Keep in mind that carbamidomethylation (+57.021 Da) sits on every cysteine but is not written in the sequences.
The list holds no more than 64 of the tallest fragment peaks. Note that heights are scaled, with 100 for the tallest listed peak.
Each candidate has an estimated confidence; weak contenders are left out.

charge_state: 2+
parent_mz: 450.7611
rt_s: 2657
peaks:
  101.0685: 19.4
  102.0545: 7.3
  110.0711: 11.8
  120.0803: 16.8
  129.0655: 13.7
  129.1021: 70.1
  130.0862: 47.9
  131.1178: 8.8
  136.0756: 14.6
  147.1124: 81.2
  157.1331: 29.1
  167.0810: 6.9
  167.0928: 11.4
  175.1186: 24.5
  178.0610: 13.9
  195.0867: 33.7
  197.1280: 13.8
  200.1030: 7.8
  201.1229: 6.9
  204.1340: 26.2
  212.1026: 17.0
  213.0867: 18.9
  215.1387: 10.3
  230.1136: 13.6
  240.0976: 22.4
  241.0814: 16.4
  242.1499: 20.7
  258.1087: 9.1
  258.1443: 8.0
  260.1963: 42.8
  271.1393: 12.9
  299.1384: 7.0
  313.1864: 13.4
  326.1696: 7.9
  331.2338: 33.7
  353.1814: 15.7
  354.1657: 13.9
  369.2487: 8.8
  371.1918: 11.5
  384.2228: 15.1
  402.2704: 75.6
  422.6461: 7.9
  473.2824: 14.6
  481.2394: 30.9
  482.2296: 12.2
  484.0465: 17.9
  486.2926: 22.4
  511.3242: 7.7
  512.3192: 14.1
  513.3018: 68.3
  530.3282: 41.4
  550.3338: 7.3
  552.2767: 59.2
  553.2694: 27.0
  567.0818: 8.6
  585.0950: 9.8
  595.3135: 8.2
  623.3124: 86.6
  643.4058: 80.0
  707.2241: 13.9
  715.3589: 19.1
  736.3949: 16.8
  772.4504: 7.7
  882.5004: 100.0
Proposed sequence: QELQAALK
Chance of being right: 99%
PTMs: none; Error: +0.0 ppm; Share of listed intensity explained: 60%; Cleavages seen: 7 of 7; Precursor neutral mass: 899.508 Da
Labelled peaks: 102.05 imm. E; 129.10 y1-H2O; 130.09 y1-NH3; 147.11 y1; 200.10 int QA; 230.11 a2; 240.10 b2-H2O; 241.08 b2-NH3; 242.15 int LQ; 258.11 b2; 260.20 y2; 271.14 int QAA; 313.19 int LQA; 331.23 y3; 353.18 b3-H2O; 354.17 b3-NH3; 371.19 b3; 384.22 int LQAA; 402.27 y4; 481.24 b4-H2O; 513.30 y5-NH3; 530.33 y5; 552.28 b5-H2O; 623.31 b6-H2O; 643.41 y6; 736.39 b7-H2O; 772.45 y7

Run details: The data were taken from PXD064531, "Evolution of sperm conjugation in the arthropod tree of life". Sample details: organism: Cuerna striata; material: spermatostyles (pooled from several males); extract: SDS-PAGE gel slice, in-gel tryptic digest; fraction: gel slice 3. Protein digestion was performed with trypsin. Instrument used: Orbitrap Fusion Lumos.